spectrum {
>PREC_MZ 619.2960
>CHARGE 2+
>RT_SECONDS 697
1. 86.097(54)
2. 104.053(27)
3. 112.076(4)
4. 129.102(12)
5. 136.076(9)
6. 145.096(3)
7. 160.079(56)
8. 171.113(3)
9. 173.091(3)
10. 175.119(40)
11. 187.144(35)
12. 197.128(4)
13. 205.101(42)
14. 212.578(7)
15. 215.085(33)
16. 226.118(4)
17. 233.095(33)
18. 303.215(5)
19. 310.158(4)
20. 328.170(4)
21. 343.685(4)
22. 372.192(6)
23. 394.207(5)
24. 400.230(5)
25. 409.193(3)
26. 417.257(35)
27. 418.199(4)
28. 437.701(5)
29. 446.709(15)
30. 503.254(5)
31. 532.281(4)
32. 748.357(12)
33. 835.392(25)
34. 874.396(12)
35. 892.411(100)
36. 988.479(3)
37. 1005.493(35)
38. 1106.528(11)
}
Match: MTIGSESDNKR - almost certain
Formula: C48H84N16O20S
Matched intensity: 76%
Bonds covered: 9 of 10
Explained peaks: {"y8": 892.411, "L/I immonium": 86.097, "a2": 205.101, "y1": 175.119, "y9": 1005.493, "y3": 417.257, "b2": 233.095, "b2-H2O": 215.085, "M immonium": 104.053, "y7": 835.392, "y8++": 446.709, "y8-H2O": 874.396, "y6": 748.357, "y3-NH3": 400.230, "y9++": 503.254, "y2": 303.215, "y8-H2O++": 437.701, "y7++": 418.199, "y4": 532.281, "b3-H2O": 328.170, "y5++": 310.158, "internal-IG": 171.113, "y7-H2O++": 409.193, "y9-NH3": 988.479}

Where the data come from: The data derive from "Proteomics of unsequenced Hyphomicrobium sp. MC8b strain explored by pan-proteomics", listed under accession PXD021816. Organism of origin: Hyphomicrobium sp. MC8b. Digest: trypsin. These spectra were measured on Q Exactive HF.